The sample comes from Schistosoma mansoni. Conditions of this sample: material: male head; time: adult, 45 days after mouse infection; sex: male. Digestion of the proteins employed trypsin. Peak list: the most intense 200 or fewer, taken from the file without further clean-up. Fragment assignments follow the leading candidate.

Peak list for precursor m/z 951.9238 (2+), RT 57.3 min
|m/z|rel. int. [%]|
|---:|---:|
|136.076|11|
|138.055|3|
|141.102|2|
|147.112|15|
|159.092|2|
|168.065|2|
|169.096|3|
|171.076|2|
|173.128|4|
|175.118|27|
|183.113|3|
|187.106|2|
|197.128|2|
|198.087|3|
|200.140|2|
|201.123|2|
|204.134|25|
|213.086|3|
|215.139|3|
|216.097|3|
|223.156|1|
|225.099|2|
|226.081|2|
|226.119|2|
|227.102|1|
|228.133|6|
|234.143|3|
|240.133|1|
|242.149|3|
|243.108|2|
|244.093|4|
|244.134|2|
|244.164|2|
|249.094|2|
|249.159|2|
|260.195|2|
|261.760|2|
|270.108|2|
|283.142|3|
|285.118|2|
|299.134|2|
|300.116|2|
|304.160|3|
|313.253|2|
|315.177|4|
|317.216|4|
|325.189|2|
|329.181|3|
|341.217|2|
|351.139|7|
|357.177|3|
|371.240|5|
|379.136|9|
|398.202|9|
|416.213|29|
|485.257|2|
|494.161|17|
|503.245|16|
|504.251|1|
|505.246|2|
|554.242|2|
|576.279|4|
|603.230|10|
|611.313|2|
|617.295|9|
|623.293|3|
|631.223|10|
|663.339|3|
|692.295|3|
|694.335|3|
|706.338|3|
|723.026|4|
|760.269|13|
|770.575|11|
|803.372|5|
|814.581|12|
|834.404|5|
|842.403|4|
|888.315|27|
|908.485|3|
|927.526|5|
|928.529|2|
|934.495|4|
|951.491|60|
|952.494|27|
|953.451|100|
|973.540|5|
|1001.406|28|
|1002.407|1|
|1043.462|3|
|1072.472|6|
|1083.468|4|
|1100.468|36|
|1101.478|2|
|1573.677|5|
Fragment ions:
- y1, 147.112
- y2, 204.134
- y4, 416.213
- y5, 503.245
- y6, 617.295
- y7, 803.372
- b4, 379.136
- b5, 494.161
- b6, 631.223
- b7, 760.269
- b8, 888.315
- b9, 1001.406
- b10, 1100.468
- y2-17, 187.106
- y4-18, 398.202
- b12-17^2+, 692.295
- a4, 351.139
- a6, 603.230
- internal-PD, 213.086
- internal-QL, 242.149
- internal-PDG, 270.108
- internal-NSP, 299.134
- internal-SPD, 300.116
- internal-QLV, 341.217
- W immonium, 159.092
- y5 isotope, 504.251
- b9 isotope, 1002.407
- b10 isotope, 1101.478
Plausible peptides:
- SN[Ammonia-loss]GHDHEQLVWNSPDGK, 0.70
Neutral mass: 1901.833 Da